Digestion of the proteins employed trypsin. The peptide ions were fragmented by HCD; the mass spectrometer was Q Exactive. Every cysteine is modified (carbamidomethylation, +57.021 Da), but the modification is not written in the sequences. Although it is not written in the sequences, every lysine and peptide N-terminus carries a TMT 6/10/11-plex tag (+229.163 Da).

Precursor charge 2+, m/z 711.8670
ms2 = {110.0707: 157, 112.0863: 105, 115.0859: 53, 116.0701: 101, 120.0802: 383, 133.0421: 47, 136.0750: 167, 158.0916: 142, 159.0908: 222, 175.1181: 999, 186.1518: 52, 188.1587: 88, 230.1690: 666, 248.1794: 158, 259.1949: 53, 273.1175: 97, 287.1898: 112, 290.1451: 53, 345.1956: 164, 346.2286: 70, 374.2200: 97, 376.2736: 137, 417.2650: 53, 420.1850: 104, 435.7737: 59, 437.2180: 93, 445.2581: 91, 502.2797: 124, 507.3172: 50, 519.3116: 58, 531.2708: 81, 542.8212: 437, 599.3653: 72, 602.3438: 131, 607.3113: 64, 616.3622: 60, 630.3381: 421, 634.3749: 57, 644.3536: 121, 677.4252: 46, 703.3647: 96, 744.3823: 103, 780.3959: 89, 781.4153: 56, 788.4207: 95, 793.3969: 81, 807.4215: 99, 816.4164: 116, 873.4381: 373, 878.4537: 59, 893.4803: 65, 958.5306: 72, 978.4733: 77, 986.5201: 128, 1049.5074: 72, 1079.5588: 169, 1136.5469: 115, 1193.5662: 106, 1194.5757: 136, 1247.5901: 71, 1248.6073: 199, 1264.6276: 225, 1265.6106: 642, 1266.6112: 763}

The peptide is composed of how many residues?
Number of residues: 11.

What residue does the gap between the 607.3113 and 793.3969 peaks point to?
The gap amounts to 186.0856; the matching residue is tryptophan (W) at residue mass 186.0793.

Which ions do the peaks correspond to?
y1 +R at 175.1181; y2 +D at 290.1451; y5 +GLF at 607.3113; y6 +W at 793.3969; y8 +GQ at 978.4733; y9 +A at 1049.5074; y10 +S at 1136.5469; b1 +G at 287.1898; b2 +S at 374.2200; b3 +A at 445.2581; b4 +G at 502.2797; b5 +Q at 630.3381; b6 +W at 816.4164; b7 +G at 873.4381; b8 +L at 986.5201; b10 +FD at 1248.6073; y1-NH3 at 158.0916; y2-NH3 at 273.1175; y3-NH3 at 420.1850; a1 at 259.1949; a2 at 346.2286; a3 at 417.2650; a5 at 602.3438; a6 at 788.4207; a8 at 958.5306; imm(R-NH3) at 112.0863; imm(F) at 120.0802; imm(W) at 159.0908; tag ion at 230.1690

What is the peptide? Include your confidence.
GSAGQWGLFDR - almost certain, 99%

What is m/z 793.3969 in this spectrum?
Ion y6 is the peak at m/z 793.3969: the last 6 residues (WGLFDR), charge 1+.

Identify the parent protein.
Thylakoid lumenal 29 kDa protein, chloroplastic (TL29, P82281), residues 218 to 228; the same sequence is also encoded elsewhere (other genes: 2).